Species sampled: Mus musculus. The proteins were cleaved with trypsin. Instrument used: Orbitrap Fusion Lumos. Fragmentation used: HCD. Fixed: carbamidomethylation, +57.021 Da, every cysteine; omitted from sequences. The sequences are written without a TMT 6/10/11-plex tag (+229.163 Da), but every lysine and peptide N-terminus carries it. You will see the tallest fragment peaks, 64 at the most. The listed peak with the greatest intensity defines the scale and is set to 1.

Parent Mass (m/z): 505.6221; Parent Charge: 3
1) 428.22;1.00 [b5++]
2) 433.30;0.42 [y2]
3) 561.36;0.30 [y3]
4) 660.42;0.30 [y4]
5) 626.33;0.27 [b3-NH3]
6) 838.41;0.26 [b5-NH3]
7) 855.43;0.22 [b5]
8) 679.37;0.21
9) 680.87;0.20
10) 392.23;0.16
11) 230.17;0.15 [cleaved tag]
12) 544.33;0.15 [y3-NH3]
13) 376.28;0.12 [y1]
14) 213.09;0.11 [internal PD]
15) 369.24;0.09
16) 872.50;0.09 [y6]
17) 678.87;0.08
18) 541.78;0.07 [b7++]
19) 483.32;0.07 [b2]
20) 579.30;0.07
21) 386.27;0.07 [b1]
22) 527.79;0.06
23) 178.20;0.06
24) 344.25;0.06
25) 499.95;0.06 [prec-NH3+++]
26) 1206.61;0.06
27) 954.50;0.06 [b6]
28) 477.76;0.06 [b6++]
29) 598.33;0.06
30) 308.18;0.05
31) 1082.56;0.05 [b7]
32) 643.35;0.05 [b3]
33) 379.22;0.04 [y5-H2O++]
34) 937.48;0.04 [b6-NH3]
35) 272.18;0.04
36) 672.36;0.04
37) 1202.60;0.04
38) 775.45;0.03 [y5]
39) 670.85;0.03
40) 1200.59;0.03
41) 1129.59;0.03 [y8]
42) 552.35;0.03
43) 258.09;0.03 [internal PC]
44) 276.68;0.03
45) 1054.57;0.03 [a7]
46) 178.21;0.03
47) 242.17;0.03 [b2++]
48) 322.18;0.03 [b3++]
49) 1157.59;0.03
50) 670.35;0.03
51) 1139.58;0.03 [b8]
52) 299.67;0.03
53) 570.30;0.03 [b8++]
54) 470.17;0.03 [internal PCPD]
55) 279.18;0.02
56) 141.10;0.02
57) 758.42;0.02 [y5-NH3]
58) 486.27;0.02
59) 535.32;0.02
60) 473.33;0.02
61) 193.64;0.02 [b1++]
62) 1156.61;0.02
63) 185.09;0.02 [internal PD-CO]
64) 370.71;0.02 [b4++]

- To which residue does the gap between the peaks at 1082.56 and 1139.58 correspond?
  A gap of 57.02 fits glycine (G), residue mass 57.02.

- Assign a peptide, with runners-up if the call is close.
  RPCPDVQGK (0.99)

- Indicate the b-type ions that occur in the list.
  b1, b2, b3, b4, b5, b6, b7 and b8.

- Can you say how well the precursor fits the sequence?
  Calculated m/z: 505.6220; error: +0.3 ppm.

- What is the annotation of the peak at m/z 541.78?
  Ion b7++ is the peak at m/z 541.78: the first 7 residues (RPCPDVQ), charge 2+.

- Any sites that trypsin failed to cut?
  No missed cleavages.